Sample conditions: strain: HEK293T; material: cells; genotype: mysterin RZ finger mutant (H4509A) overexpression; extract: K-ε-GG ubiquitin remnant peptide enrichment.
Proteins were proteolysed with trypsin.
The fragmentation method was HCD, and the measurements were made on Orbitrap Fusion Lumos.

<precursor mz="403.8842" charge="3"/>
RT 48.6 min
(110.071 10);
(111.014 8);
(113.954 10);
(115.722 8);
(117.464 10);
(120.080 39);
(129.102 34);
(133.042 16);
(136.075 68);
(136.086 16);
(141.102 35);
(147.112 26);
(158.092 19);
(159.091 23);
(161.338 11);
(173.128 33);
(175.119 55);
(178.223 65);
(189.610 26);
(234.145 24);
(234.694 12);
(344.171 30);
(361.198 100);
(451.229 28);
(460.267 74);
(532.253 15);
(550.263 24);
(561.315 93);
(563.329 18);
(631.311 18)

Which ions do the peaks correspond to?
175.119 is y1 +R; 361.198 is y2 +W; 460.267 is y3 +V; 561.315 is y4 +T; 550.263 is b4; 158.092 is y1-NH3; 344.171 is y2-NH3; 532.253 is b4-H2O; 136.075 is imm Y; 159.091 is imm W

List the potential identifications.
K[GG]YGSVTVWR
Certainty: 99%

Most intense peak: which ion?
The peak at m/z 361.198 belongs to y2, i.e. the last 2 residues (WR), charge 1+.

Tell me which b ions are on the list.
b4.

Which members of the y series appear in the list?
y1, y2, y3 and y4.